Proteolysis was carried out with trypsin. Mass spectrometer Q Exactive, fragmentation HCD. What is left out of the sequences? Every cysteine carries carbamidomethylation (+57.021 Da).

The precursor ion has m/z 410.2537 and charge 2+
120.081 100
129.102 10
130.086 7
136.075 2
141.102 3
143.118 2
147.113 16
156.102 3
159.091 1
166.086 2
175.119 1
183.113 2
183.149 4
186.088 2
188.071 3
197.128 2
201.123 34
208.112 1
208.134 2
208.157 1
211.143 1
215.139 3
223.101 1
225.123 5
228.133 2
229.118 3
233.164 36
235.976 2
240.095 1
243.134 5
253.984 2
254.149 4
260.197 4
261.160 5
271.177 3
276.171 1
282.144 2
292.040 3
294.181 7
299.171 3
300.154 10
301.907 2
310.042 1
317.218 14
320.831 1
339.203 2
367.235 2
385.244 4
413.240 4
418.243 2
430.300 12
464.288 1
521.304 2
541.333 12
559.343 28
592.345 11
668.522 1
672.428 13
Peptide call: FIELGLK
Reliability: 0.99
Modified residues: none | Precursor error: +3.2 ppm | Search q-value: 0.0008 | Order not fixed by the main ion series: none
Fragment matches:
- immonium F, 120.08
- a2, 233.16
- y5, 559.34
- y1, 147.11
- y3, 317.22
- y6, 672.43
- y5-H2O, 541.33
- y4, 430.30
- y1-H2O, 129.10
- int. ELG, 300.15
- y1-NH3, 130.09
- b2, 261.16
- int. IE-H2O, 225.12
- int. IE, 243.13
- y2, 260.20
- int. IELG, 413.24
- int. IE-CO, 215.14
- int. ELG-H2O, 282.14